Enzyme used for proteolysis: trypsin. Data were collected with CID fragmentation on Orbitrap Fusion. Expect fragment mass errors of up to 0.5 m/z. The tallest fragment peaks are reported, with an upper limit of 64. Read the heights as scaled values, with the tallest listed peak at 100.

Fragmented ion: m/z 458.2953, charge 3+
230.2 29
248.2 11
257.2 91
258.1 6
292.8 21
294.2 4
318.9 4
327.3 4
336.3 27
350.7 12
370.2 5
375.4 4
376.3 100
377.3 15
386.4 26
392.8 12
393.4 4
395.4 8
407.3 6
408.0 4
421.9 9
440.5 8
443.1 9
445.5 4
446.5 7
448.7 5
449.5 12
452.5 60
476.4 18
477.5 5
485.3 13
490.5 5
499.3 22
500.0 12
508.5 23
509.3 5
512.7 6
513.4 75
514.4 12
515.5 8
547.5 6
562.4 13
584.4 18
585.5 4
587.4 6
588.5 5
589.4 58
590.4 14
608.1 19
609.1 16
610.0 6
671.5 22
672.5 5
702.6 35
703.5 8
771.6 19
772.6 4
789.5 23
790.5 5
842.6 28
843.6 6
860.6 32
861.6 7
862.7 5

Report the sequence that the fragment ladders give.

Taking the precursor at m/z 458.2953 with its charge of 3+, we get a neutral mass of 1371.864 Da.

y series, read from the C-terminus, beginning at water plus a proton (19.018):
y1 376.3: +357.3 = K(+229.16)
y2 513.4: +137.1 = H
y3 584.4: +71.0 = A
y4 671.5: +87.1 = S
Gap between the last y ion and the whole peptide (MH+): 701.4 = possibly D + K(+229.16), after taking off the terminal +229.16 (order not shown)

The b series goes from the N-terminus, and its starting value is a proton (1.007):
b2 476.4: +475.4 = possibly D + M, or F + V, or M(+15.99) + V, after taking off the terminal +229.16 (order not shown)
b3 589.4: +113.0 = L/I
b4 702.6: +113.2 = L/I
b5 789.5: +86.9 = S
b6 860.6: +71.1 = A
From the end of the b ladder to the whole peptide (MH+, less water): 494.3 = possibly H + K(+229.16) (order not shown)

What the steps support is <gap 475.4>LLSAHK(tmt); they leave the rest open. L is written for L/I.

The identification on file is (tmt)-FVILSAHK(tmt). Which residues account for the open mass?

The gap of 475.4 is (tmt)-FV, calculated 475.300.
Calculated mass 1371.864 Da; observed 1371.864 Da.

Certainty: 0.99
Assigned peaks: 257.2 is y2++ | 292.8 is y3++ | 336.3 is y4++ | 376.3 is y1 | 386.4 is b5-H2O++ | 392.8 is y5++ | 395.4 is b5++ | 421.9 is b6-H2O++ | 440.5 is y6-H2O++ | 449.5 is y6++ | 452.5 is parent-H2O+++ | 476.4 is b2 | 477.5 is b2 isotope | 499.3 is b7++ or y7++ | 513.4 is y2 | 514.4 is y2 isotope | 584.4 is y3 | 585.5 is y3 isotope | 589.4 is b3 | 590.4 is b3 isotope | 671.5 is y4 | 672.5 is y4 isotope | 702.6 is b4 | 703.5 is b4 isotope | 771.6 is b5-H2O | 772.6 is b5-H2O isotope | 789.5 is b5 | 790.5 is b5 isotope | 842.6 is b6-H2O | 843.6 is b6-H2O isotope | 860.6 is b6 | 861.6 is b6 isotope